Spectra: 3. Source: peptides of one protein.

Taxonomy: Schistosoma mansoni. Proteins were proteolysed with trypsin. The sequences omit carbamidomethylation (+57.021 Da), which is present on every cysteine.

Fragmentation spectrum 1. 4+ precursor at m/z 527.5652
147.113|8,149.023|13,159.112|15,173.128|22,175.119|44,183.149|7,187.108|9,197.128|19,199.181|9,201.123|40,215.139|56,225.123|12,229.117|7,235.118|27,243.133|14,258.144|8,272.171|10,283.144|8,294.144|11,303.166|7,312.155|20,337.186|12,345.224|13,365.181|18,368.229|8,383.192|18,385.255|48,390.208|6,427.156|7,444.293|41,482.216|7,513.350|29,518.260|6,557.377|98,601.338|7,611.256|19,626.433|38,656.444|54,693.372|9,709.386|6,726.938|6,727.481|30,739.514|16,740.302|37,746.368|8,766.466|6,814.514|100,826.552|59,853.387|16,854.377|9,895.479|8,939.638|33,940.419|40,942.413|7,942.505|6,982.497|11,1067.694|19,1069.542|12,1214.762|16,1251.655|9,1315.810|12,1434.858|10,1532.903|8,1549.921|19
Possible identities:
1) VSSGVKPHTFQLSLLKPIR (99%)
Annotation: 826.552 is y(7), 385.255 is y(3), 175.119 is y(1), 626.433 is y(5), 939.638 is y(8), 513.350 is y(4), 1067.694 is y(9), 1549.921 is y(13), 1214.762 is y(10), 739.514 is y(6), 159.112 is a(2), 1315.810 is y(11), 1434.858 is y(12)-H2O, 187.108 is b(2), 1532.903 is y(13)-NH3, 368.229 is y(3)-NH3, 726.938 is y(12)++, 766.466 is y(13)-H2O++, 390.208 is b(11)+++

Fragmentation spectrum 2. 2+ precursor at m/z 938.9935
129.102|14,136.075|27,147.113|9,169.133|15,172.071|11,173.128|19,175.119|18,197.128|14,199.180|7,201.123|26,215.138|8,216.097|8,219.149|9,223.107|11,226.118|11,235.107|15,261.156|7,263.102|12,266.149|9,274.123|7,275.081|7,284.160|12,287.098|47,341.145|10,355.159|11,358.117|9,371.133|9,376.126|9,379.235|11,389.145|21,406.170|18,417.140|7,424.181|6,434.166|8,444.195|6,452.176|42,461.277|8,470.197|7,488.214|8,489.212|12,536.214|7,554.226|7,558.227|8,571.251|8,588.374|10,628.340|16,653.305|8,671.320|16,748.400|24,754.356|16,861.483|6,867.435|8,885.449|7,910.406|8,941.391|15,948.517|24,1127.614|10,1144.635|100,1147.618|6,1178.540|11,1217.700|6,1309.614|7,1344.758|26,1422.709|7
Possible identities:
1) GNDFVSLPVSICNTLLK (99%)
Annotation: 1144.635 is y(10), 287.098 is b(3), 1344.758 is y(12), 748.400 is y(6), 948.517 is y(8), 406.170 is a(4), 671.320 is internal-PVSICN, 129.102 is y(1)-H2O, 489.212 is internal-ICNT, 284.160 is internal-PVS, 172.071 is b(2), 1127.614 is y(10)-NH3, 588.374 is y(5), 147.113 is y(1), 266.149 is internal-PVS-H2O, 376.126 is internal-CNT, 358.117 is internal-CNT-H2O, 434.166 is b(4), 417.140 is b(4)-NH3, 861.483 is y(7)

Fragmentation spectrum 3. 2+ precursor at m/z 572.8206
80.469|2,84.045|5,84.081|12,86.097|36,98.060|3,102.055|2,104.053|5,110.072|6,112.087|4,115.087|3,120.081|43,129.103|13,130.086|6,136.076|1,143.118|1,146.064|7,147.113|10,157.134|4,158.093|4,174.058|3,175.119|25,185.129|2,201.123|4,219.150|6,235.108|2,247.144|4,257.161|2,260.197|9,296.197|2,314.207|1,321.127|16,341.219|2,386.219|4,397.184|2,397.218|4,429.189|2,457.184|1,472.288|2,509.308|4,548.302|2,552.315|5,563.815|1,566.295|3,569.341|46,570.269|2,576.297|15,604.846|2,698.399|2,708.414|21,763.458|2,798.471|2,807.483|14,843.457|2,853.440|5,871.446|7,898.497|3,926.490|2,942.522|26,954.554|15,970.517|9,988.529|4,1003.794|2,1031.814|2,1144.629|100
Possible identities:
1) [+42.0106]-MFVRPPTVR (99%)
Annotation: 1144.629 is precursor, 569.341 is y(5), 120.081 is imm. F, 942.522 is a(8), 175.119 is y(1), 708.414 is y(6)-NH3, 321.127 is b(2), 576.297 is b(4), 954.554 is y(8)-NH3, 807.483 is y(7)-NH3, 970.517 is b(8), 871.446 is b(7), 146.064 is a(1), 219.150 is internal-FV-CO, 552.315 is y(5)-NH3, 104.053 is imm. M, 853.440 is b(7)-H2O, 158.093 is y(1)-NH3, 201.123 is internal-TV, 112.087 is imm. R-NH3, 247.144 is internal-FV, 174.058 is b(1), 548.302 is a(4), 843.457 is a(7), 472.288 is y(4), 257.161 is y(2)-NH3, 563.815 is precursor-H2O++

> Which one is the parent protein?
HTH La-type RNA-binding domain-containing protein (A0A3Q0KF80).

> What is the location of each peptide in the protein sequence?
MFVRPPTVR (1-9), GNDFVSLPVSICNTLLK (83-99), VSSGVKPHTFQLSLLKPIR (157-175).

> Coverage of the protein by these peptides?
9% coverage, from 45 of 519 residues.